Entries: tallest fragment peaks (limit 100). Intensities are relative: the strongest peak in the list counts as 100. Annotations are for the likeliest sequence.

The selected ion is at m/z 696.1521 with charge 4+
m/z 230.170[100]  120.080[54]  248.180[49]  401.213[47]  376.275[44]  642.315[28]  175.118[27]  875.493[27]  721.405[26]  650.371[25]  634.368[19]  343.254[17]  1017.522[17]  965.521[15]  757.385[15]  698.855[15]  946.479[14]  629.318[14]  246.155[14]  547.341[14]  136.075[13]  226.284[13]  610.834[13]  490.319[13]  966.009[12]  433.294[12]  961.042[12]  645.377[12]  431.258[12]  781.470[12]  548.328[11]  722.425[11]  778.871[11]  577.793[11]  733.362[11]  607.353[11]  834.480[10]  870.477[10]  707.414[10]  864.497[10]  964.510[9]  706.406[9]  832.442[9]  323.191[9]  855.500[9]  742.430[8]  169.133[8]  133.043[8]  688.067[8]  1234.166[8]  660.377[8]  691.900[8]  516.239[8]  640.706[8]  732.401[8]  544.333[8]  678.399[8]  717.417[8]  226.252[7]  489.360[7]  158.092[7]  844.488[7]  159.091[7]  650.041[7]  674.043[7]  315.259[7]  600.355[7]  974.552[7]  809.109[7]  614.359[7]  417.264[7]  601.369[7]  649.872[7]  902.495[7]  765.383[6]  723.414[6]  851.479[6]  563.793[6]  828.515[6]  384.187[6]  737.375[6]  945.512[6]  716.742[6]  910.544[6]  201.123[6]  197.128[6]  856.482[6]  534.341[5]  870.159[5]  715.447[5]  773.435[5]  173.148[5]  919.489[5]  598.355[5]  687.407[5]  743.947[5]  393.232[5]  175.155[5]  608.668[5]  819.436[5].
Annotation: y1 +K(+229.16) 376.275, y3 +GN 547.341, y4 +S 634.368, y5 +S 721.405, y6 +L 834.480, y10 2+ 781.470, y13 2+ +PFD 961.042, b1 +(+229.16)-I 343.254, b2 +F 490.319, b5 2+ +SQR 431.258, b8 2+ +PFD 610.834, b11 2+ +K(+229.16)LE 910.544, b11 3+ 607.353, b12 2+ +Q 974.552, b12 3+ 650.041, b14 3+ +LS 716.742, y7-NH3 945.512, b4-H2O 687.407, b5-NH3 844.488, a1 315.259, precursor-NH3 4+ 691.900, PFDK(+229.16) internal 717.417, imm(F) 120.080, intact tag 230.170
Peptide matches: {"(+229.16)-IFSQRPFDK(+229.16)LEQLSSGNK(+229.16)": "near certain"}
Chemical formula: C117[13C]12H208N29[15N]3O35; Monoisotopic mass: 2780.5793 Da; Intensity explained: 35%; Bonds covered: 10 of 17; Measured neutral mass: 2780.579 Da; Order taken from the database: S3-R5, P6-D8, K9-E11, G16-N17

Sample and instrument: Organism of origin: Homo sapiens. Experimental condition: strain: SaOS-2; material: osteosarcoma cells; tmt mix: MST4 overexpression and empty vector control, three replicates each. The protease here was trypsin. Acquired on Orbitrap Fusion with HCD.